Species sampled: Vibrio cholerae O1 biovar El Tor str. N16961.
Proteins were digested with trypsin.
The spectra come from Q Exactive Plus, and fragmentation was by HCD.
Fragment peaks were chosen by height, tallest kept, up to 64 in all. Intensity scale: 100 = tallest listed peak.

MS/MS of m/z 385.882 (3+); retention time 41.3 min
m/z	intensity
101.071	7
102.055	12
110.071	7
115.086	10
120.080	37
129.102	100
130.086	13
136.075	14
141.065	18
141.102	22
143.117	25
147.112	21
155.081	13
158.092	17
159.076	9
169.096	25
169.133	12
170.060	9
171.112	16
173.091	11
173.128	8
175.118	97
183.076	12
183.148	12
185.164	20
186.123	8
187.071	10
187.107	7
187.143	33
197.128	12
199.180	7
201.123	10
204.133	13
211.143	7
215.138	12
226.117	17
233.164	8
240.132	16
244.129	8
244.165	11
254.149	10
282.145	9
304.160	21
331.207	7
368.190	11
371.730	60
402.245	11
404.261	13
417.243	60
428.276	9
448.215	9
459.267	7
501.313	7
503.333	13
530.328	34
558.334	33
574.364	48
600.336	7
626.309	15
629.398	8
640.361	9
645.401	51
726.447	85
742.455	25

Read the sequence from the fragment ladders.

Given a precursor m/z of 385.882 and a charge of 3+, the neutral mass equals 1154.624 Da.

y series, read from the C-terminus, beginning at water plus a proton (19.018):
y1 175.118: +156.100 = R
y2 304.160: +129.042 = E
y3 417.243: +113.083 = L/I
y4 530.328: +113.085 = L/I
y5 629.398: +99.070 = V
y6 726.447: +97.049 = P
Step from the last y ion to MH+: 429.18 = residues not identified by this step

b series (read from the N-terminus; start 1.007, a proton):
b? 187.071: +186.064 = possibly W, or A + D, or E + G
b? 626.309: +439.238 = residues not identified by this step

From b 187.071, y 726.447 and the neutral mass: 243.12 = possibly D + K, or G + W, or R + S

So far the sequence reads [186.064 Da][243.12 Da]PVLLER, with masses in place of the unread parts. Leu and Ile weigh the same, so both are written L.

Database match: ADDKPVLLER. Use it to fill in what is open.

186.064: AD, 186.064 by calculation
243.12: DK, 243.122 by calculation
Calculated mass 1154.630 Da; observed 1154.624 Da.

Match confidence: near certain, 99%
Annotated peaks: immonium E 102.055; y1-NH3 158.092; a2 159.076; y1 175.118; b2 187.071; y2 304.160; y3 417.243; y4 530.328; b6 626.309; y5 629.398; y6 726.447